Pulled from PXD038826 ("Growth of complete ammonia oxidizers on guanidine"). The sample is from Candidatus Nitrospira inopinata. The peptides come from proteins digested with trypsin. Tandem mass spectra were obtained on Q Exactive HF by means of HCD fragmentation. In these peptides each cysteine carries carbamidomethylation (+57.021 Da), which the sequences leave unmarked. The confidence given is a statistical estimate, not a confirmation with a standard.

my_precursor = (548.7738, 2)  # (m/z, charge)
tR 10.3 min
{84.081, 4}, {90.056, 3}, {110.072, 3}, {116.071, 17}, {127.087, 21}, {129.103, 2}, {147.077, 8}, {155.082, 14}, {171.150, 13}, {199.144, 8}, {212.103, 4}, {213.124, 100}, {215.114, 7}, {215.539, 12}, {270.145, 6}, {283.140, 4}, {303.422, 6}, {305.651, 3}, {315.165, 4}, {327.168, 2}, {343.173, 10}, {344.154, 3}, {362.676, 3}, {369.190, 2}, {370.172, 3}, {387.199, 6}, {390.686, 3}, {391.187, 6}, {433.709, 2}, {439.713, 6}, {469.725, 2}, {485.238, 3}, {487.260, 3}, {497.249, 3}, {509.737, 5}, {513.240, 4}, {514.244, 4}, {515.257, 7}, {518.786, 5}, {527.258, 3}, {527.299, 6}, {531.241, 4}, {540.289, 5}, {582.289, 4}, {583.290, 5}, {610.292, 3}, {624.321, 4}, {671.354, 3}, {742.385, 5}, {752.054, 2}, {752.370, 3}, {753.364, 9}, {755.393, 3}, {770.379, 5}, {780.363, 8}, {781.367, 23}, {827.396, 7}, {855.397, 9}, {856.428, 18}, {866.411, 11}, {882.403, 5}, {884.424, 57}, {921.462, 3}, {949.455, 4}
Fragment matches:
y1 +P	116.071
y2 +P	213.124
y3 +G	270.145
y4 +G	327.168
y6 +SA	485.238
y7 +P	582.289
b3 +ETR	387.199
b4 +Q	515.257
b7 +PSA	770.379
b8 +G	827.396
b9 +G	884.424
b3-H2O	369.190
b3-NH3	370.172
b4-H2O	497.249
b7-H2O	752.370
b9-H2O	866.411
b9-H2O²⁺	433.709
a4	487.260
a7	742.385
a9	856.428
int GP-CO	127.087
int GP	155.082
int GGP	212.103
int AGGP	283.140
Candidates:
- ETRQPSAGGPP, almost certain, 99%
Modifications: none; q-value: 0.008; Protein: Peptidoglycan-associated protein (pal, A0A0S4KR92); Protein positions: 49-59; Protein's organism: Candidatus Nitrospira; Precursor neutral mass: 1095.533 Da; Specificity: one end was not made by the enzyme